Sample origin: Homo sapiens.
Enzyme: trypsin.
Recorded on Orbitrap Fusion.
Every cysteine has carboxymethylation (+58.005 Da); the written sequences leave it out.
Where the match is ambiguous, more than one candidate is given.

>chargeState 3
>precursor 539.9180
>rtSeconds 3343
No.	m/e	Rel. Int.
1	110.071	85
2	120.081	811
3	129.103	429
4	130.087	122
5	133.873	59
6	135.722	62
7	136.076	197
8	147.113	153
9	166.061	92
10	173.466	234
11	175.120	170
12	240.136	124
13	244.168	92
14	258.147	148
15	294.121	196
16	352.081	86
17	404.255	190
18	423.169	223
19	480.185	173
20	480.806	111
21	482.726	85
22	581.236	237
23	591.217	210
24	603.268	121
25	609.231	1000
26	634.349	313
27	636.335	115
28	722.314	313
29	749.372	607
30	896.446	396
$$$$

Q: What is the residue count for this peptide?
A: Peptide length = 13 residues.

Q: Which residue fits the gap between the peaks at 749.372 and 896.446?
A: That is a gap of 147.074, so it matches phenylalanine (F) (residue mass 147.068).

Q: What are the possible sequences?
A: [Formyl]-HQEGEIFDTEKEK
Match probability: 90%
Runners-up: none

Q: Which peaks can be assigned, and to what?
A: y1 147.113; y3 404.255; y5 634.349; y6 749.372; y7 896.446; b1 166.061; b2 294.121; b3 423.169; b4 480.185; b5 609.231; b6 722.314; y1-H2O 129.103; y1-NH3 130.087; y2-H2O 258.147; b5-H2O 591.217; a5 581.236; immonium H 110.071; immonium F 120.081

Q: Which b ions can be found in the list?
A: b1, b2, b3, b4, b5 and b6.